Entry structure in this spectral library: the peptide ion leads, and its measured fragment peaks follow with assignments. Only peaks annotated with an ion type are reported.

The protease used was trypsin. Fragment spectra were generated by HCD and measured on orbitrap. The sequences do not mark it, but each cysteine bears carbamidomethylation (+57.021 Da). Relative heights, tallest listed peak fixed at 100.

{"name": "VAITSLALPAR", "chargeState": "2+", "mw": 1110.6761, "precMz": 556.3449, "ions": [[828.492, 100, "y8"], [727.447, 62, "y7"], [527.329, 58, "y5"], [171.113, 42, "b2"], [343.210, 30, "y3"], [456.296, 30, "y4"], [640.417, 30, "y6"], [941.582, 28, "y9"], [143.119, 19, "a2"], [215.141, 16, "internal IT"]]}
Probability correct: 99%

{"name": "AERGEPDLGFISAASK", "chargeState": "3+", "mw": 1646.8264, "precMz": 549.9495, "ions": [[120.081, 100, "Imm-F"], [755.331, 91, "b7"], [463.251, 61, "y5"], [780.423, 35, "y8"], [576.330, 35, "y6"], [925.431, 34, "b9"], [543.250, 32, "b5"], [234.144, 23, "y2"], [213.086, 22, "internal PD"], [159.076, 18, "internal SA"], [129.102, 17, "y1-H2O"], [187.071, 16, "internal GE"], [147.112, 15, "y1"], [305.181, 13, "y3"], [723.401, 12, "y7"], [177.102, 12, "internal GF-CO"], [376.216, 12, "y4"], [201.123, 6, "internal IS"], [907.427, 6, "b9-H2O"], [173.091, 5, "a2"], [378.169, 5, "b7^2"], [515.254, 4, "a5"], [205.096, 4, "internal GF"], [445.239, 4, "y5-H2O"], [185.092, 4, "internal PD-CO"], [230.114, 4, "internal SAA"], [130.087, 4, "y1-NH3"], [171.112, 4, "internal LG"]]}
Probability correct: 99%

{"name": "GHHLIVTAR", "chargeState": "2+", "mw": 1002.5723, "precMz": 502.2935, "ions": [[195.087, 100, "b2"], [110.071, 97, "Imm-H"], [672.439, 86, "y6"], [809.496, 76, "y7"], [559.355, 71, "y5"], [314.135, 68, "b3-H2O"], [175.118, 45, "y1"], [167.092, 44, "a2"], [405.252, 39, "y7^2"], [223.154, 30, "internal HL-CO"], [251.151, 27, "internal HL"], [332.145, 26, "b3"], [446.272, 22, "y4"], [330.177, 13, "y3-NH3"], [158.092, 10, "y1-NH3"], [173.092, 10, "internal TA"], [347.204, 9, "y3"], [364.233, 8, "internal HLI"], [229.130, 8, "y2-NH3"], [445.230, 4, "b4"], [246.155, 3, "y2"], [792.467, 3, "y7-NH3"], [112.087, 3, "Imm-R-NH3"], [473.784, 3, "y8^2"]]}
Probability correct: 99%

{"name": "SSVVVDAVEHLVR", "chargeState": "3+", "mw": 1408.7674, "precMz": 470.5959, "ions": [[938.499, 100, "y8"], [171.149, 77, "internal VV-CO"], [519.290, 53, "y9^2"], [653.373, 50, "y5"], [524.330, 43, "y4"], [256.130, 41, "b3-H2O"], [823.476, 39, "y7"], [199.145, 39, "internal VV"], [1037.571, 36, "y9"], [147.076, 35, "a2"], [175.072, 28, "b2"], [752.443, 26, "y6"], [274.142, 20, "b3"], [215.103, 20, "internal VD"], [286.140, 17, "internal VDA"], [187.108, 17, "internal SV"], [175.119, 16, "y1"], [412.243, 15, "y7^2"], [385.205, 13, "internal VVDA"], [387.275, 12, "y3"]]}
Probability correct: 99%